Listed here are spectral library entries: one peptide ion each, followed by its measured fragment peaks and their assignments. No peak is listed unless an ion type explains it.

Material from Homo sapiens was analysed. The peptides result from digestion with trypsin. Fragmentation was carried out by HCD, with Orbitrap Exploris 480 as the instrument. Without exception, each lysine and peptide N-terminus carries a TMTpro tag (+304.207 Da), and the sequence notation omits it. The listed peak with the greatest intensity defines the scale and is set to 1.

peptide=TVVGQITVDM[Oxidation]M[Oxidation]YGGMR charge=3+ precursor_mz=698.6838
136.076(0.076) (immonium Y);
158.093(0.056) (y1-NH3);
175.119(0.193) (y1);
186.087(0.233) (internal GQ);
197.129(0.126) (internal IT-H2O);
215.139(0.069) (internal IT);
305.215(0.116) (whole tag);
406.262(0.413) (b1);
420.203(0.184) (y4);
477.336(0.108) (a2);
487.320(0.087) (b2-H2O);
505.331(1.000) (b2);
566.240(0.058) (y5-NH3);
576.404(0.074) (a3);
583.266(0.199) (y5);
604.399(0.741) (b3);
661.420(0.417) (b4);
666.303(0.100) (y6-CH4SO);
730.301(0.052) (y6);
761.484(0.178) (a5);
789.479(0.712) (b5);
813.338(0.111) (y7-CH4SO);
902.564(0.059) (b6);
928.365(0.253) (y8-CH4SO);
992.364(0.060) (y8);
1027.433(0.110) (y9-CH4SO);
1128.481(0.145) (y10-CH4SO)
Est. probability: 99%

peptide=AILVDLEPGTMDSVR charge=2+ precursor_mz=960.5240
158.093(0.069) (y1-NH3);
175.119(0.502) (y1);
256.129(0.098) (internal PGT);
274.187(0.067) (y2);
305.214(0.215) (whole tag);
348.257(0.229) (a1);
361.220(0.898) (y3);
376.252(0.747) (b1);
459.220(0.067) (y4-NH3);
461.341(0.100) (a2);
476.247(0.057) (y4);
489.336(0.514) (b2);
502.196(0.161) (internal PGTMD);
602.419(0.334) (b3);
701.488(0.118) (b4);
816.515(0.327) (b5);
844.396(0.073) (y8-H2O);
845.382(0.182) (y8-NH3);
862.408(1.000) (y8);
929.599(0.083) (b6);
991.450(0.083) (y9);
1058.645(0.097) (b7);
1104.535(0.841) (y10);
1219.562(0.162) (y11);
1318.632(0.156) (y12);
1431.715(0.175) (y13);
1544.800(0.129) (y14)
Est. probability: 99%

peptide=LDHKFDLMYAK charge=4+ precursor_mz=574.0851
110.071(0.877) (immonium H);
120.081(0.068) (immonium F);
136.076(0.356) (immonium Y);
305.214(0.414) (whole tag);
335.696(0.329) (b3++);
368.234(0.284) (b4+++);
417.257(0.058) (b5+++);
418.298(0.203) (b1);
451.320(0.382) (y1);
455.598(1.000) (b6+++);
522.357(0.497) (y2);
533.325(0.792) (b2);
551.847(0.085) (b4++);
670.384(0.063) (b3);
682.894(0.223) (b6++);
685.421(0.320) (y3);
695.405(0.131) (internal KFD);
739.437(0.047) (b7++);
816.460(0.086) (y4)
Est. probability: 99%

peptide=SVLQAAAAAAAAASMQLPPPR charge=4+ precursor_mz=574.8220
143.082(0.214) (internal AA);
175.119(0.218) (y1);
195.112(0.112) (internal PP);
214.118(0.328) (internal AAA);
233.642(0.113) (y4++);
242.150(0.081) (internal LQ);
272.171(0.076) (y2);
285.157(0.107) (internal AAAA);
305.214(0.081) (whole tag);
352.198(0.141) (y3-NH3);
369.225(0.269) (y3);
392.246(0.164) (b1);
449.250(0.132) (y4-NH3);
466.277(1.000) (y4);
491.315(0.633) (b2);
579.361(0.224) (y5);
604.398(0.395) (b3);
732.459(0.131) (b4);
803.495(0.083) (b5);
996.529(0.092) (y9)
Est. probability: 99%